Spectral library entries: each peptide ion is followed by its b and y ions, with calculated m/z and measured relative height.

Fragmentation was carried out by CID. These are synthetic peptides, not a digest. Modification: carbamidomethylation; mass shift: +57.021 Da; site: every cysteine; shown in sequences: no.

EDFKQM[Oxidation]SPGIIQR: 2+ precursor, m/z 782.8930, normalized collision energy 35
245.077 1 "b2"
303.178 7 "y2"
342.214 1 "y6 2+"
385.730 1 "y7 2+"
392.145 3 "b3"
398.171 1 "b6 2+"
416.262 14 "y3"
441.687 1 "b7 2+"
459.247 1 "y8 2+"
490.213 1 "b8 2+"
518.724 2 "b9 2+"
520.240 3 "b4"
523.277 4 "y9 2+"
529.346 2 "y4"
575.266 1 "b10 2+"
586.367 5 "y5"
587.324 11 "y10 2+"
648.299 6 "b5"
660.858 100 "y11 2+"
683.420 32 "y6"
718.372 18 "y12 2+"
770.452 21 "y7"
795.334 2 "b6"
882.366 6 "b7"
917.487 18 "y8"
979.419 1 "b8"
1036.440 1 "b9"
1045.546 24 "y9"
1149.525 5 "b10"
1173.641 1 "y10"
1262.609 4 "b11"
1320.709 1 "y11"
1390.667 4 "b12"
1435.736 1 "y12"

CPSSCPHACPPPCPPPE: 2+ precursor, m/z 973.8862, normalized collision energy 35
342.166 14 "y3"
345.123 1 "b3"
432.155 1 "b4"
439.219 65 "y4"
449.171 1 "b8 2+"
529.186 1 "b9 2+"
577.712 1 "b10 2+"
592.185 2 "b5"
599.249 2 "y5"
626.239 1 "b11 2+"
629.771 1 "y11 2+"
674.765 1 "b12 2+"
678.297 1 "y12 2+"
689.238 1 "b6"
696.302 4 "y6"
754.781 1 "b13 2+"
758.312 3 "y13 2+"
793.355 10 "y7"
803.307 5 "b14 2+"
826.297 3 "b7"
845.345 5 "y15 2+"
851.833 15 "b15 2+"
890.408 72 "y8"
893.871 2 "y16 2+"
897.334 7 "b8"
900.360 6 "b16 2+"
1050.438 7 "y9"
1057.365 66 "b9"
1121.475 2 "y10"
1154.418 7 "b10"
1251.470 8 "b11"
1258.534 1 "y11"
1348.523 3 "b12"
1355.587 10 "y12"
1508.554 100 "b13"
1515.618 3 "y13"
1602.650 1 "y14"
1605.607 7 "b14"
1689.682 1 "y15"

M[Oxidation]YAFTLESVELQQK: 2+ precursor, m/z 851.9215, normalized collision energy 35
275.171 6 "y2"
311.106 28 "b2"
382.143 46 "b3"
403.230 18 "y3"
416.232 1 "y7 2+"
516.314 37 "y4"
529.212 18 "b4"
537.295 1 "y9 2+"
630.259 17 "b5"
645.357 73 "y5"
661.354 7 "y11 2+"
743.343 32 "b6"
744.425 36 "y6"
778.404 4 "y13 2+"
831.457 82 "y7"
872.386 23 "b7"
959.418 13 "b8"
960.500 95 "y8"
1058.486 16 "b9"
1073.584 59 "y9"
1174.631 100 "y10"
1187.529 28 "b10"
1300.613 24 "b11"
1321.700 83 "y11"
1392.737 37 "y12"
1428.672 18 "b12"
1555.800 3 "y13"
1556.730 13 "b13"

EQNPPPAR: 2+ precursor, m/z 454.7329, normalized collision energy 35
175.119 13 "y1"
220.634 5 "y4 2+"
246.156 5 "y2"
258.108 12 "b2"
269.161 42 "y5 2+"
326.182 39 "y6 2+"
343.209 16 "y3"
372.151 17 "b3"
440.262 57 "y4"
469.204 2 "b4"
537.314 100 "y5"
651.357 36 "y6"
663.310 1 "b6"
779.416 4 "y7"